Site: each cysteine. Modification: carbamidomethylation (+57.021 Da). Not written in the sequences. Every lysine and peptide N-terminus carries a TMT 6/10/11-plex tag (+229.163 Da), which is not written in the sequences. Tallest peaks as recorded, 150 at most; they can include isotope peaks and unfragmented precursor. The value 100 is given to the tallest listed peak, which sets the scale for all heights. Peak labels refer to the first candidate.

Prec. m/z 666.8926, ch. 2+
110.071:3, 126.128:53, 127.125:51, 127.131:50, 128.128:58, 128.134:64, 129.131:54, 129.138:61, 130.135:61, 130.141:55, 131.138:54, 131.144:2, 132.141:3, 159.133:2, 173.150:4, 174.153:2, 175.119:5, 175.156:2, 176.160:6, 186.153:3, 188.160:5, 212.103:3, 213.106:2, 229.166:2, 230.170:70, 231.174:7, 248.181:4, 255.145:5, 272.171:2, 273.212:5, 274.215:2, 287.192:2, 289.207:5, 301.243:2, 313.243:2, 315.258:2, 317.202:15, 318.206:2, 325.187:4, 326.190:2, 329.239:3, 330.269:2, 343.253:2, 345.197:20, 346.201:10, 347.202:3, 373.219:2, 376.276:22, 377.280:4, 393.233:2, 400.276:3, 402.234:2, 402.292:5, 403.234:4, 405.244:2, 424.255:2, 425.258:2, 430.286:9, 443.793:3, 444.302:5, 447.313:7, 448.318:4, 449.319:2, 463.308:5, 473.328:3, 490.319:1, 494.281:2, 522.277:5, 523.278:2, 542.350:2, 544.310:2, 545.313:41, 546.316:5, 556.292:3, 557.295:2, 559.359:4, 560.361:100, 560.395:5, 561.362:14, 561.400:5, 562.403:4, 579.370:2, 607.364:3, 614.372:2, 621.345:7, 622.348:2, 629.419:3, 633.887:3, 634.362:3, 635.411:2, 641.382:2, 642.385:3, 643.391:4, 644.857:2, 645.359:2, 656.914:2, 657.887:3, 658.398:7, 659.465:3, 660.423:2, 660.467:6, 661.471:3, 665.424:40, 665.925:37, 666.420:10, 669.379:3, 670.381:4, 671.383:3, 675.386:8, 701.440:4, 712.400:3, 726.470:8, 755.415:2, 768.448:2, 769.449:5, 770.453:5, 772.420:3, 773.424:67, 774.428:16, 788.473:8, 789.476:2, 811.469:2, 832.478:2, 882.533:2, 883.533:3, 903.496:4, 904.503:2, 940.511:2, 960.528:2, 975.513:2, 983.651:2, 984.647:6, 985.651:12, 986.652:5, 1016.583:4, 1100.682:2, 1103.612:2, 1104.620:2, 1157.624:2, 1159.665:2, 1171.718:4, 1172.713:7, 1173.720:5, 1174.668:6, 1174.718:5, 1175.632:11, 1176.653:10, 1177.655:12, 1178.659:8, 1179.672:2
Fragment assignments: y1 at 376.276, y2 at 463.308, y3 at 560.361, y4 at 675.386, y5 at 788.473, y6 at 903.496, y7 at 1016.583, b1 at 317.202, b2 at 430.286, b3 at 545.313, b4 at 658.398, b5 at 773.424, y3-H2O at 542.350, b5-H2O at 755.415, a1 at 289.207, a2 at 402.292, precursor-H2O²⁺ at 657.887, whole tag at 230.170, tag reporter at 126.128, tag reporter at 127.125, tag reporter at 127.131, tag reporter at 128.128, tag reporter at 128.134, tag reporter at 129.131, tag reporter at 129.138, tag reporter at 130.135, tag reporter at 130.141, tag reporter at 131.138, tag reporter at 131.144, tag reporter isotope at 132.141, whole tag isotope at 231.174, b1 isotope at 318.206, y1 isotope at 377.280, b3 isotope at 546.316, y3 isotope at 561.362, b5 isotope at 774.428, y5 isotope at 789.476, y6 isotope at 904.503
Proposed sequence: SLDLDPSK
Confidence: 99%
Precursor mass error: +0.3 ppm
Intensity explained: 67%
Backbone bonds with an ion: 7 of 7
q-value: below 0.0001
Order not fixed by the main ion series: none

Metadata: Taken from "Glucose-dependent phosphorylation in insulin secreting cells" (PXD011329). The sample analysed here came from Rattus norvegicus. Sample details: strain: INS-1E; material: cell lysate; medium: Krebs-Ringer bicarbonate HEPES buffer; multiplexed conditions: high glucose 16.7 mM and low glucose 2.5 mM at 5, 30 and 60 min. Cleaved with trypsin. The mass spectrometer used for acquisition was LTQ Orbitrap Elite.